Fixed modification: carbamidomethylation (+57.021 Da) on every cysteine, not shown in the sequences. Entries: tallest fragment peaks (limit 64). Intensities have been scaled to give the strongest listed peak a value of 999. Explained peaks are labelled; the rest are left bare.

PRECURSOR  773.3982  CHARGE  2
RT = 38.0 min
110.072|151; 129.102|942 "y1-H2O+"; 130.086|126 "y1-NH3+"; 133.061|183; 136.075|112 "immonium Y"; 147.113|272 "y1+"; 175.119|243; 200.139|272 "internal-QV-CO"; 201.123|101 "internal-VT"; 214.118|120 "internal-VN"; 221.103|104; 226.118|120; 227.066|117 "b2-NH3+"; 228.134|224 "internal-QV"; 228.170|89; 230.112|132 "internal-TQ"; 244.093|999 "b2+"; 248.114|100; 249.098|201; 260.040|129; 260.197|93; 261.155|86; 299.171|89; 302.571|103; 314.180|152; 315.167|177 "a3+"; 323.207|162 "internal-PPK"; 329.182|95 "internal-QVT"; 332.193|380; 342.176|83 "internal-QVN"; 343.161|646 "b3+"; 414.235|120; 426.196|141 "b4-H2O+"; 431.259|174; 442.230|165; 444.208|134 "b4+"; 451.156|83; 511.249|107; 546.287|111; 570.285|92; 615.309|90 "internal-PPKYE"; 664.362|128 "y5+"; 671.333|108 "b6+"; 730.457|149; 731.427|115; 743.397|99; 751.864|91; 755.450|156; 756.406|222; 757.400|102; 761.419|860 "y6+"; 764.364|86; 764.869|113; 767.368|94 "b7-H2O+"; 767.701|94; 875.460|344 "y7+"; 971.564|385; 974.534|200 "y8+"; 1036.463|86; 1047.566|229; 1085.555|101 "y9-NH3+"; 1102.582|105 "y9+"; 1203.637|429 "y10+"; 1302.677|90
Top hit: DQVTQVNPPKYEK
Assignment confidence: very high, 99%
Mods: none; Chemical formula: C68H108N18O23; Precursor error: -1.1 ppm; Bonds covered: 8 of 12; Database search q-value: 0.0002; Stretches of unproven order: D1-Q2, P9-E12

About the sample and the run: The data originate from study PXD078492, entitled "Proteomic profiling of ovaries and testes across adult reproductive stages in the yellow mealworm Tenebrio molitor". Sample organism: Tenebrio molitor. Sample conditions: material: ovary; time: 1 days post-eclosion. Protein cleavage by trypsin. For these measurements the instrument was Q Exactive HF and fragmentation was done by HCD.